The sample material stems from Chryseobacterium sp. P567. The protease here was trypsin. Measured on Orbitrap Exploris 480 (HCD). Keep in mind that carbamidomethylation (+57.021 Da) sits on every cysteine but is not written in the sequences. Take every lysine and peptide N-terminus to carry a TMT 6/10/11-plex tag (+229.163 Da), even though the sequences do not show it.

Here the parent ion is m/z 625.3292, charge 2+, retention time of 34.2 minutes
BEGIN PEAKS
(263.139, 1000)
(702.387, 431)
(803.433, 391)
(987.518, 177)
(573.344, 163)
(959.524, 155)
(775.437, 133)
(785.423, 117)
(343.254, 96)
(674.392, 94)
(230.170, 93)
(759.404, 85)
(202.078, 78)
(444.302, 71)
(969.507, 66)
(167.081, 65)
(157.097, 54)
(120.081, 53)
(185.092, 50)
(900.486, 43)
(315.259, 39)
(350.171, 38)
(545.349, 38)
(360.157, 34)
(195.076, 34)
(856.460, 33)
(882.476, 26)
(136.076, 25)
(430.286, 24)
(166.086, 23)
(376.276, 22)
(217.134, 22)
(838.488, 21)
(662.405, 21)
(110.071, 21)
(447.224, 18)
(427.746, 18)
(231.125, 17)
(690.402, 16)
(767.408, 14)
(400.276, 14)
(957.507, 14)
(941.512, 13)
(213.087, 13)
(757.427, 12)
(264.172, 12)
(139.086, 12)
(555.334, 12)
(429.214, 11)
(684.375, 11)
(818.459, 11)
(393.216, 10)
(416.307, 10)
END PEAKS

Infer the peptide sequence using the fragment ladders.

For precursor m/z 625.3292 and charge 2+: neutral mass 1248.644 Da.

We read the y series from the C-terminus, starting from water plus a proton (19.018):
y1 166.086: +147.068 = F
y2 263.139: +97.053 = P
y3 350.171: +87.032 = S
y4 447.224: +97.053 = P
Beyond the last y ion, up to the whole peptide (MH+): 802.43 = a gap that this step does not resolve

The b ions, taken from the N-terminus, build up from a proton (1.007):
b1 343.254: +342.247 = L/I with the terminal +229.16
b2 444.302: +101.048 = T
b3 573.344: +129.042 = E
b4 702.387: +129.043 = E
b5 803.433: +101.046 = T
b6 900.486: +97.053 = P
b7 987.518: +87.032 = S
Delta mass, final b ion to full peptide (MH+ minus water): 244.12 = perhaps F + P, or L/I + M (order unknown)

Result: LTEETPSPF, 1248.644 Da (calculated). The masses do not tell L from I, so that choice is not read from the ladders.

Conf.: 99%
Peaks accounted for: imm(F) (120.081) | internal PS-CO (157.097) | y1 (166.086) | internal PS-H2O (167.081) | internal PS (185.092) | whole tag (230.170) | y2 (263.139) | a1 (315.259) | b1 (343.254) | y3 (350.171) | a2 (416.307) | y4-H2O (429.214) | b2 (444.302) | y4 (447.224) | a3 (545.349) | b3-H2O (555.334) | b3 (573.344) | a4 (674.392) | b4-H2O (684.375) | b4 (702.387) | a5 (775.437) | b5-H2O (785.423) | b5 (803.433) | b6-H2O (882.476) | b6 (900.486) | a7 (959.524) | b7-H2O (969.507) | b7 (987.518)